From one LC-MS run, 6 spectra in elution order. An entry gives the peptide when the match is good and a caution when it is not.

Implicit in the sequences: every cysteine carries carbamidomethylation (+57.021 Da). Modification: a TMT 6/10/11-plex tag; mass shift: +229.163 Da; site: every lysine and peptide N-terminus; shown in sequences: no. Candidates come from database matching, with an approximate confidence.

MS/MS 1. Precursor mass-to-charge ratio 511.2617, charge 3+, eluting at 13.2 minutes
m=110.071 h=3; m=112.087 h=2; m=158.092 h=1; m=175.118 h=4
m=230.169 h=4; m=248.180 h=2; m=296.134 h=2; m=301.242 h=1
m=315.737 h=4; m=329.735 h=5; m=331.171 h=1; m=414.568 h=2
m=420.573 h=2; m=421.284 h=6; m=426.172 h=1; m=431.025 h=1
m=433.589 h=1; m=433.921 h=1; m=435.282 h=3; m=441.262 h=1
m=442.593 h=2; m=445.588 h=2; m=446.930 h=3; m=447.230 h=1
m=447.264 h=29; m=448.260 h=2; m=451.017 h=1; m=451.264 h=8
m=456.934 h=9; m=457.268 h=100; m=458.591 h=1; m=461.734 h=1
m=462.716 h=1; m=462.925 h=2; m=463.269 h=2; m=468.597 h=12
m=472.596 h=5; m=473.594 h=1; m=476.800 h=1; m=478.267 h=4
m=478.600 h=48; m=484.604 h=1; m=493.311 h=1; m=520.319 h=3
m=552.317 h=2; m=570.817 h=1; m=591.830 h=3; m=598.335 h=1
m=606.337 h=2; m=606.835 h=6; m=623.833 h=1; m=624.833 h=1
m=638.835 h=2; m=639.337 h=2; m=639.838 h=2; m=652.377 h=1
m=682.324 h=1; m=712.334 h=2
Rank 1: AKPNM[Oxidation]SSS[Phospho]R 45%; or AKPNM[Oxidation]SS[Phospho]SR 45%; or AKPNM[Oxidation]S[Phospho]SSR 5%
Marked peaks under the best match:
m=110.071 h=3 "?"; m=112.087 h=2 "imm(R-NH3)"; m=158.092 h=1 "y1-NH3"; m=175.118 h=4 "y1"
m=230.169 h=4 "intact tag"; m=248.180 h=2 "?"; m=296.134 h=2 "?"; m=301.242 h=1 "?"
m=315.737 h=4 "?"; m=329.735 h=5 "b2 2+"; m=331.171 h=1 "y3-H3PO4"; m=414.568 h=2 "?"
m=420.573 h=2 "?"; m=421.284 h=6 "?"; m=426.172 h=1 "?"; m=431.025 h=1 "?"
m=433.589 h=1 "?"; m=433.921 h=1 "?"; m=435.282 h=3 "b4 2+"; m=441.262 h=1 "?"
m=442.593 h=2 "?"; m=445.588 h=2 "?"; m=446.930 h=3 "?"; m=447.230 h=1 "?"
m=447.264 h=29 "?"; m=448.260 h=2 "?"; m=451.017 h=1 "?"; m=451.264 h=8 "?"
m=456.934 h=9 "?"; m=457.268 h=100 "?"; m=458.591 h=1 "?"; m=461.734 h=1 "?"
m=462.716 h=1 "?"; m=462.925 h=2 "?"; m=463.269 h=2 "?"; m=468.597 h=12 "?"
m=472.596 h=5 "?"; m=473.594 h=1 "?"; m=476.800 h=1 "?"; m=478.267 h=4 "?"
m=478.600 h=48 "prec-H3PO4 3+"; m=484.604 h=1 "?"; m=493.311 h=1 "?"; m=520.319 h=3 "?"
m=552.317 h=2 "b6 2+"; m=570.817 h=1 "?"; m=591.830 h=3 "?"; m=598.335 h=1 "?"
m=606.337 h=2 "?"; m=606.835 h=6 "?"; m=623.833 h=1 "?"; m=624.833 h=1 "?"
m=638.835 h=2 "?"; m=639.337 h=2 "?"; m=639.838 h=2 "?"; m=652.377 h=1 "?"
m=682.324 h=1 "?"; m=712.334 h=2 "?"

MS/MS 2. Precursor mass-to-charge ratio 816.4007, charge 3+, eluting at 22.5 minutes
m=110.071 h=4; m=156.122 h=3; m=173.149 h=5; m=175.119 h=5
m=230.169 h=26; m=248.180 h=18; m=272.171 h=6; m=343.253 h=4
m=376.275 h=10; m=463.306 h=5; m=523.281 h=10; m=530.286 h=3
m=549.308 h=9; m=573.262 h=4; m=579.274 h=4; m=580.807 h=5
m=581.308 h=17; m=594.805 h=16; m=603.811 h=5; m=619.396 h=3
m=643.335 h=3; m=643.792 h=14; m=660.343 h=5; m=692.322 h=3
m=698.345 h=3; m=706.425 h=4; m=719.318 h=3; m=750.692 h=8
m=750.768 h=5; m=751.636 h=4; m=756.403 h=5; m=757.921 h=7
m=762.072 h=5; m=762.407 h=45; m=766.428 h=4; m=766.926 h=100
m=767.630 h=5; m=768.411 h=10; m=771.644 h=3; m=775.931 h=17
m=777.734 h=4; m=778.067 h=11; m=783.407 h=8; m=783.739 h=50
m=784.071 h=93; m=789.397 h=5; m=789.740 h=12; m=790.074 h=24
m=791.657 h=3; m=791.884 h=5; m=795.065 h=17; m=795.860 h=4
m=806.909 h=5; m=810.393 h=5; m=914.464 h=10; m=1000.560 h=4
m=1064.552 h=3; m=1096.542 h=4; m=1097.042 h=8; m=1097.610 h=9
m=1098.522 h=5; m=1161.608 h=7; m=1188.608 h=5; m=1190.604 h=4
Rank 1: CNS[Phospho]KEEPPNM[Oxidation]SGVSK 99%
Calculated mass: 2446.1842 Da
Mass error: -1.6 ppm
Order taken from the database: C1-E5, P8-M10, G12-V13
Marked peaks:
m=110.071 h=4 "?"; m=156.122 h=3 "?"; m=173.149 h=5 "?"; m=175.119 h=5 "?"
m=230.169 h=26 "intact tag"; m=248.180 h=18 "?"; m=272.171 h=6 "?"; m=343.253 h=4 "?"
m=376.275 h=10 "y1"; m=463.306 h=5 "y2"; m=523.281 h=10 "?"; m=530.286 h=3 "b5-H3PO4 2+"
m=549.308 h=9 "y9-CH4SO 2+"; m=573.262 h=4 "b3-H3PO4"; m=579.274 h=4 "b5 2+"; m=580.807 h=5 "?"
m=581.308 h=17 "y9 2+"; m=594.805 h=16 "b6-H3PO4 2+"; m=603.811 h=5 "?"; m=619.396 h=3 "y4"
m=643.335 h=3 "b7-H3PO4 2+"; m=643.792 h=14 "b6 2+"; m=660.343 h=5 "?"; m=692.322 h=3 "b7 2+"
m=698.345 h=3 "?"; m=706.425 h=4 "y5"; m=719.318 h=3 "?"; m=750.692 h=8 "?"
m=750.768 h=5 "?"; m=751.636 h=4 "?"; m=756.403 h=5 "?"; m=757.921 h=7 "?"
m=762.072 h=5 "?"; m=762.407 h=45 "?"; m=766.428 h=4 "?"; m=766.926 h=100 "?"
m=767.630 h=5 "?"; m=768.411 h=10 "?"; m=771.644 h=3 "?"; m=775.931 h=17 "?"
m=777.734 h=4 "?"; m=778.067 h=11 "?"; m=783.407 h=8 "?"; m=783.739 h=50 "prec-H3PO4 3+"
m=784.071 h=93 "prec-H3PO4 3+ iso1"; m=789.397 h=5 "?"; m=789.740 h=12 "?"; m=790.074 h=24 "?"
m=791.657 h=3 "?"; m=791.884 h=5 "?"; m=795.065 h=17 "prec-CH4SO 3+"; m=795.860 h=4 "?"
m=806.909 h=5 "?"; m=810.393 h=5 "prec-H2O 3+"; m=914.464 h=10 "?"; m=1000.560 h=4 "y8-CH4SO"
m=1064.552 h=3 "y8"; m=1096.542 h=4 "?"; m=1097.042 h=8 "?"; m=1097.610 h=9 "y9-CH4SO"
m=1098.522 h=5 "?"; m=1161.608 h=7 "y9"; m=1188.608 h=5 "b6-H3PO4"; m=1190.604 h=4 "?"

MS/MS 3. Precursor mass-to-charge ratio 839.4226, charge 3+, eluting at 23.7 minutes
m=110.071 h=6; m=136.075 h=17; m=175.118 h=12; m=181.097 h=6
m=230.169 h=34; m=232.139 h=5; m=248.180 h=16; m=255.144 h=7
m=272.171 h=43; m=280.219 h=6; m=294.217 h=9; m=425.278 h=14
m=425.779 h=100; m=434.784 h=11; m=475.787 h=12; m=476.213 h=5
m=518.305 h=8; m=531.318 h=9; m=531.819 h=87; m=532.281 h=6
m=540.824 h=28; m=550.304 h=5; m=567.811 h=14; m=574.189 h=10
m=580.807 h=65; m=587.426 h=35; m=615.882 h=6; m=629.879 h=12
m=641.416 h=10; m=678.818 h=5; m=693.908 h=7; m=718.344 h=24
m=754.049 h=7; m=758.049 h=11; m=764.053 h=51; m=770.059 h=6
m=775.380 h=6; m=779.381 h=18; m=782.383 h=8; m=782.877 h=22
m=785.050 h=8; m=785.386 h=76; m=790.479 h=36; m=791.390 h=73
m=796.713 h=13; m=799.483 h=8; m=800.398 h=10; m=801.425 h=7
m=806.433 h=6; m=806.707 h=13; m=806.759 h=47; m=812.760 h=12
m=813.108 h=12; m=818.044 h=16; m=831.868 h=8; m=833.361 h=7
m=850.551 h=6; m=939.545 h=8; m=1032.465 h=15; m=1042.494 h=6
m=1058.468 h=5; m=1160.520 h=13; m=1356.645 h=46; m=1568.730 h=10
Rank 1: KPPS[Phospho]PDPVQAQDGETQQR 99%
Calculated mass: 2515.2474 Da
Mass error: -0.6 ppm
Order taken from the database: P2-S4, P5-D6, P7-V8, A10-D12, G13-E14, T15-Q17
Marked peaks:
m=110.071 h=6 "?"; m=136.075 h=17 "?"; m=175.118 h=12 "y1"; m=181.097 h=6 "?"
m=230.169 h=34 "intact tag"; m=232.139 h=5 "?"; m=248.180 h=16 "?"; m=255.144 h=7 "?"
m=272.171 h=43 "?"; m=280.219 h=6 "?"; m=294.217 h=9 "b1 2+"; m=425.278 h=14 "?"
m=425.779 h=100 "b4-H3PO4 2+"; m=434.784 h=11 "?"; m=475.787 h=12 "?"; m=476.213 h=5 "?"
m=518.305 h=8 "?"; m=531.318 h=9 "?"; m=531.819 h=87 "b6-H3PO4 2+"; m=532.281 h=6 "y4"
m=540.824 h=28 "?"; m=550.304 h=5 "?"; m=567.811 h=14 "?"; m=574.189 h=10 "PPS[Phospho]PD internal"
m=580.807 h=65 "b6 2+"; m=587.426 h=35 "b1"; m=615.882 h=6 "?"; m=629.879 h=12 "b8-H3PO4 2+"
m=641.416 h=10 "?"; m=678.818 h=5 "?"; m=693.908 h=7 "b9-H3PO4 2+"; m=718.344 h=24 "y6"
m=754.049 h=7 "?"; m=758.049 h=11 "?"; m=764.053 h=51 "?"; m=770.059 h=6 "?"
m=775.380 h=6 "?"; m=779.381 h=18 "?"; m=782.383 h=8 "?"; m=782.877 h=22 "?"
m=785.050 h=8 "?"; m=785.386 h=76 "?"; m=790.479 h=36 "?"; m=791.390 h=73 "?"
m=796.713 h=13 "?"; m=799.483 h=8 "?"; m=800.398 h=10 "?"; m=801.425 h=7 "?"
m=806.433 h=6 "?"; m=806.707 h=13 "?"; m=806.759 h=47 "prec-H3PO4 3+"; m=812.760 h=12 "?"
m=813.108 h=12 "?"; m=818.044 h=16 "?"; m=831.868 h=8 "?"; m=833.361 h=7 "?"
m=850.551 h=6 "b4-H3PO4"; m=939.545 h=8 "?"; m=1032.465 h=15 "y9"; m=1042.494 h=6 "?"
m=1058.468 h=5 "?"; m=1160.520 h=13 "y10"; m=1356.645 h=46 "y12"; m=1568.730 h=10 "y14"

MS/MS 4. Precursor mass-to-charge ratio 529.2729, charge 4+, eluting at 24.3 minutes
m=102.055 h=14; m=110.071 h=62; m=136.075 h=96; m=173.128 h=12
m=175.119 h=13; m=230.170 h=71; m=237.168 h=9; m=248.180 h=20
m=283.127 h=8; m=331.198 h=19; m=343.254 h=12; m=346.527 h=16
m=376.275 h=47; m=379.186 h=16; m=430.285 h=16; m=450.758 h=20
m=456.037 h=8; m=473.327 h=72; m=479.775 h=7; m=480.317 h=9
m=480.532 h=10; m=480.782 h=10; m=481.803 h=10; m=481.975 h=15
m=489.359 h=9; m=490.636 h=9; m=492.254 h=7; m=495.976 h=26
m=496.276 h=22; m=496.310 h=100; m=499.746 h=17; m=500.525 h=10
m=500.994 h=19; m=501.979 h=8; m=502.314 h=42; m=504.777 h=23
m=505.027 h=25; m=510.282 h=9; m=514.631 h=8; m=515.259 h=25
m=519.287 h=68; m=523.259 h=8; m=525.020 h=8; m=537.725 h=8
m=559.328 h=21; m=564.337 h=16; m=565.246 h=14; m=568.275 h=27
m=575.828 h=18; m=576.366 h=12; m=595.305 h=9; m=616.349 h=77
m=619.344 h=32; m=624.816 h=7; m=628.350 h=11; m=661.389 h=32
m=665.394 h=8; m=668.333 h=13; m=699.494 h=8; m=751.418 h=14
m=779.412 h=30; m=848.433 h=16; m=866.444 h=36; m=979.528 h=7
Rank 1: LSEGYSIHSRDS[Phospho]PK 85%; or LSEGYSIHS[Phospho]RDSPK 10%
Calculated mass: 2113.0611 Da
Mass error: +0.7 ppm
Order taken from the database: S9-D11
Marked peaks under the best match:
m=102.055 h=14 "imm(E)"; m=110.071 h=62 "imm(H)"; m=136.075 h=96 "imm(Y)"; m=173.128 h=12 "?"
m=175.119 h=13 "?"; m=230.170 h=71 "intact tag"; m=237.168 h=9 "y2 2+"; m=248.180 h=20 "?"
m=283.127 h=8 "?"; m=331.198 h=19 "?"; m=343.254 h=12 "b1"; m=346.527 h=16 "?"
m=376.275 h=47 "y1"; m=379.186 h=16 "y7 3+"; m=430.285 h=16 "b2"; m=450.758 h=20 "y6-H3PO4 2+"
m=456.037 h=8 "?"; m=473.327 h=72 "y2"; m=479.775 h=7 "?"; m=480.317 h=9 "?"
m=480.532 h=10 "?"; m=480.782 h=10 "?"; m=481.803 h=10 "?"; m=481.975 h=15 "?"
m=489.359 h=9 "?"; m=490.636 h=9 "?"; m=492.254 h=7 "b11 3+"; m=495.976 h=26 "?"
m=496.276 h=22 "?"; m=496.310 h=100 "?"; m=499.746 h=17 "y6 2+"; m=500.525 h=10 "?"
m=500.994 h=19 "?"; m=501.979 h=8 "?"; m=502.314 h=42 "?"; m=504.777 h=23 "prec-H3PO4 4+"
m=505.027 h=25 "prec-H3PO4 4+ iso1"; m=510.282 h=9 "?"; m=514.631 h=8 "?"; m=515.259 h=25 "?"
m=519.287 h=68 "y7-H3PO4 2+"; m=523.259 h=8 "?"; m=525.020 h=8 "prec-NH3 4+"; m=537.725 h=8 "?"
m=559.328 h=21 "b3"; m=564.337 h=16 "?"; m=565.246 h=14 "?"; m=568.275 h=27 "y7 2+"
m=575.828 h=18 "y8-H3PO4 2+"; m=576.366 h=12 "?"; m=595.305 h=9 "?"; m=616.349 h=77 "b4"
m=619.344 h=32 "y9-H3PO4 2+"; m=624.816 h=7 "y8 2+"; m=628.350 h=11 "?"; m=661.389 h=32 "?"
m=665.394 h=8 "?"; m=668.333 h=13 "y9 2+"; m=699.494 h=8 "?"; m=751.418 h=14 "a5"
m=779.412 h=30 "b5"; m=848.433 h=16 "b6-H2O"; m=866.444 h=36 "b6"; m=979.528 h=7 "b7"

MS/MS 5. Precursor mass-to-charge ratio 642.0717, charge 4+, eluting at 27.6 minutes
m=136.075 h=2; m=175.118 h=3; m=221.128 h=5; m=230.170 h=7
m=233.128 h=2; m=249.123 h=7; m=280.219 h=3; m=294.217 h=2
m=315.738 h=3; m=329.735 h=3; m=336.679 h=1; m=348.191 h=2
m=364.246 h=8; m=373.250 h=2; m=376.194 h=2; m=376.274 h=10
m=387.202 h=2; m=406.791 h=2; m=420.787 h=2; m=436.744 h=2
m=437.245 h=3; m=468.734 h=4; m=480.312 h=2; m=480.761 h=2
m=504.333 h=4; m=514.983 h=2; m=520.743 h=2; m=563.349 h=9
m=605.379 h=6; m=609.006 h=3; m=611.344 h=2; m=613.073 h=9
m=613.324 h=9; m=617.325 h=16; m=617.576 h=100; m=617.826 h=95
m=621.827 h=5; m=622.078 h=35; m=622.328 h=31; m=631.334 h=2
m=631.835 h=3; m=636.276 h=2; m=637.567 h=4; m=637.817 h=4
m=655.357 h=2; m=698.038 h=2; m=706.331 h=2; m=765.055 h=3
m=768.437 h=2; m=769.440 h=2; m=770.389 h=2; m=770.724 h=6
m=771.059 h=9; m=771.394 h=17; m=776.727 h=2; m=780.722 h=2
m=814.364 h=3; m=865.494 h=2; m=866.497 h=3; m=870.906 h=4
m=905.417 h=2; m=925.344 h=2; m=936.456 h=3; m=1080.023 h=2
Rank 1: KAS[Phospho]ISEEKCEMENSR 99%
Calculated mass: 2564.2584 Da
Mass error: -0.3 ppm
Order taken from the database: S5-E6, E7-K8, C9-E10, M11-E12, N13-S14
Marked peaks:
m=136.075 h=2 "?"; m=175.118 h=3 "y1"; m=221.128 h=5 "?"; m=230.170 h=7 "intact tag"
m=233.128 h=2 "?"; m=249.123 h=7 "?"; m=280.219 h=3 "?"; m=294.217 h=2 "b1 2+"
m=315.738 h=3 "?"; m=329.735 h=3 "b2 2+"; m=336.679 h=1 "?"; m=348.191 h=2 "?"
m=364.246 h=8 "b3-H3PO4 2+"; m=373.250 h=2 "?"; m=376.194 h=2 "y3"; m=376.274 h=10 "?"
m=387.202 h=2 "?"; m=406.791 h=2 "?"; m=420.787 h=2 "b4-H3PO4 2+"; m=436.744 h=2 "?"
m=437.245 h=3 "?"; m=468.734 h=4 "?"; m=480.312 h=2 "?"; m=480.761 h=2 "?"
m=504.333 h=4 "?"; m=514.983 h=2 "?"; m=520.743 h=2 "?"; m=563.349 h=9 "?"
m=605.379 h=6 "?"; m=609.006 h=3 "?"; m=611.344 h=2 "?"; m=613.073 h=9 "?"
m=613.324 h=9 "?"; m=617.325 h=16 "?"; m=617.576 h=100 "prec-H3PO4 4+"; m=617.826 h=95 "prec-H3PO4 4+ iso1"
m=621.827 h=5 "?"; m=622.078 h=35 "?"; m=622.328 h=31 "?"; m=631.334 h=2 "?"
m=631.835 h=3 "?"; m=636.276 h=2 "y5"; m=637.567 h=4 "prec-H2O 4+"; m=637.817 h=4 "prec-NH3 4+"
m=655.357 h=2 "?"; m=698.038 h=2 "?"; m=706.331 h=2 "y9 2+"; m=765.055 h=3 "?"
m=768.437 h=2 "?"; m=769.440 h=2 "?"; m=770.389 h=2 "?"; m=770.724 h=6 "?"
m=771.059 h=9 "?"; m=771.394 h=17 "?"; m=776.727 h=2 "?"; m=780.722 h=2 "?"
m=814.364 h=3 "y11 2+"; m=865.494 h=2 "?"; m=866.497 h=3 "?"; m=870.906 h=4 "y12 2+"
m=905.417 h=2 "y13-H3PO4 2+"; m=925.344 h=2 "y7"; m=936.456 h=3 "?"; m=1080.023 h=2 "?"

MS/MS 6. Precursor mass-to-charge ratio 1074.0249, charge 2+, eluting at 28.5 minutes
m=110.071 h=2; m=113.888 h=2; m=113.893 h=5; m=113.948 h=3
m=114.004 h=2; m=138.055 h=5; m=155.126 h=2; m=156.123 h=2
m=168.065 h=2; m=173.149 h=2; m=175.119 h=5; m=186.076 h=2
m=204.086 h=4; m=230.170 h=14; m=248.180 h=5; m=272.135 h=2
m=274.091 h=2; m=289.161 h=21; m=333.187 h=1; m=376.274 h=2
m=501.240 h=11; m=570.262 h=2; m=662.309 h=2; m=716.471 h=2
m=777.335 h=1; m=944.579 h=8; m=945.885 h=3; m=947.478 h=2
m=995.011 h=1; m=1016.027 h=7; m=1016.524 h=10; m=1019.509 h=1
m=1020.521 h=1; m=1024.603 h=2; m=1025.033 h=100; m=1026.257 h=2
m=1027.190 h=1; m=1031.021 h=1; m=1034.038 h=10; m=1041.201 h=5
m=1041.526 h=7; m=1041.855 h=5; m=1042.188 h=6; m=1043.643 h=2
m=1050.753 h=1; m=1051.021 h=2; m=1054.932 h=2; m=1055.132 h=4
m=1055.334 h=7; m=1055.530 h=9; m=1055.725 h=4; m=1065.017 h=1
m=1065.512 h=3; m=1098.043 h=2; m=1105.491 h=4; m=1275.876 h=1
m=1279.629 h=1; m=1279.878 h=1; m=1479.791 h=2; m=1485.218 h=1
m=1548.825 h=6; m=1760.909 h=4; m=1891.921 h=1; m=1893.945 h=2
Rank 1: EKLDVSGYES[Phospho]PDNR 98%
Calculated mass: 2146.0349 Da
Mass error: +0.2 ppm
Order taken from the database: E1-K2, L3-D4, S6-S10, P11-D12
Marked peaks:
m=110.071 h=2 "?"; m=113.888 h=2 "?"; m=113.893 h=5 "?"; m=113.948 h=3 "?"
m=114.004 h=2 "?"; m=138.055 h=5 "?"; m=155.126 h=2 "?"; m=156.123 h=2 "?"
m=168.065 h=2 "?"; m=173.149 h=2 "?"; m=175.119 h=5 "y1"; m=186.076 h=2 "?"
m=204.086 h=4 "?"; m=230.170 h=14 "intact tag"; m=248.180 h=5 "?"; m=272.135 h=2 "y2-NH3"
m=274.091 h=2 "?"; m=289.161 h=21 "y2"; m=333.187 h=1 "?"; m=376.274 h=2 "?"
m=501.240 h=11 "y4"; m=570.262 h=2 "y5-H3PO4"; m=662.309 h=2 "?"; m=716.471 h=2 "b2"
m=777.335 h=1 "?"; m=944.579 h=8 "b4"; m=945.885 h=3 "?"; m=947.478 h=2 "?"
m=995.011 h=1 "?"; m=1016.027 h=7 "?"; m=1016.524 h=10 "?"; m=1019.509 h=1 "?"
m=1020.521 h=1 "?"; m=1024.603 h=2 "?"; m=1025.033 h=100 "prec-H3PO4 2+"; m=1026.257 h=2 "?"
m=1027.190 h=1 "?"; m=1031.021 h=1 "?"; m=1034.038 h=10 "?"; m=1041.201 h=5 "?"
m=1041.526 h=7 "?"; m=1041.855 h=5 "?"; m=1042.188 h=6 "?"; m=1043.643 h=2 "b5"
m=1050.753 h=1 "?"; m=1051.021 h=2 "?"; m=1054.932 h=2 "?"; m=1055.132 h=4 "?"
m=1055.334 h=7 "?"; m=1055.530 h=9 "?"; m=1055.725 h=4 "?"; m=1065.017 h=1 "prec-H2O 2+"
m=1065.512 h=3 "prec-NH3 2+"; m=1098.043 h=2 "?"; m=1105.491 h=4 "y10-H3PO4"; m=1275.876 h=1 "?"
m=1279.629 h=1 "?"; m=1279.878 h=1 "?"; m=1479.791 h=2 "?"; m=1485.218 h=1 "?"
m=1548.825 h=6 "b10-H3PO4"; m=1760.909 h=4 "b12-H3PO4"; m=1891.921 h=1 "?"; m=1893.945 h=2 "?"

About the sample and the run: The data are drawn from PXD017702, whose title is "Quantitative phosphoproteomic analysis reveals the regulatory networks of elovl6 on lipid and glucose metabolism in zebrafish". Sample species: Danio rerio. The study asks how loss of the fatty acid elongase elovl6 rewires lipid and glucose metabolism in zebrafish liver. Livers of wild-type and elovl6 knockout fish (three fish pooled per sample, three samples per genotype) were analysed by transcriptomics, TMT proteomics and TMT phosphoproteomics. These runs are high-pH fractions of one TMT-labelled, phosphopeptide-enriched pool holding both genotypes. Experimental condition: material: liver; extract: IMAC phosphopeptide enrichment; tmt mix: wild type and elovl6 knockout livers. The protease used was trypsin. MS2 spectra: HCD, acquired on Q Exactive Plus.